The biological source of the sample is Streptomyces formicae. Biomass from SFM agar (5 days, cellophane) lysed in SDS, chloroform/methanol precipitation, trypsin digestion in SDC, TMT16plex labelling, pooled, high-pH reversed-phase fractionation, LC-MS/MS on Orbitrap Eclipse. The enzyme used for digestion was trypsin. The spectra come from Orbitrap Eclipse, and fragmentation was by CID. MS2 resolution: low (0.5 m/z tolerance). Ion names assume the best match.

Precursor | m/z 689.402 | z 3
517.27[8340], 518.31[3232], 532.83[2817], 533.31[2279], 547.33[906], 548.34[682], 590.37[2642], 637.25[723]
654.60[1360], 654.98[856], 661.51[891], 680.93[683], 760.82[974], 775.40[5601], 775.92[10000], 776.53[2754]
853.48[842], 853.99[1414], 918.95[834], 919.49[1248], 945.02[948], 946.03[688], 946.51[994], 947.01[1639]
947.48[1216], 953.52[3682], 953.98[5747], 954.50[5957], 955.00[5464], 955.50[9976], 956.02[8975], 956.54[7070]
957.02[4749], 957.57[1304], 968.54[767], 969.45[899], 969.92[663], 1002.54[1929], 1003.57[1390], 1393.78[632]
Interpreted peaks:
m/z 517.27: y4+
m/z 518.31: y4+ isotope
m/z 532.83: y6++
m/z 547.33: b2+
m/z 590.37: y7++
m/z 760.82: y10++
m/z 775.92: b8++
m/z 853.99: b10++
m/z 947.01: b11++
m/z 1002.54: b6+
m/z 1003.57: b6+ isotope
Likeliest peptide: (+304.21)-LEILNDK(+304.21)DGVWR (prob. 0.99)
Matched intensity: 31% | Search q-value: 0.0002 | Measured neutral mass: 2065.184 Da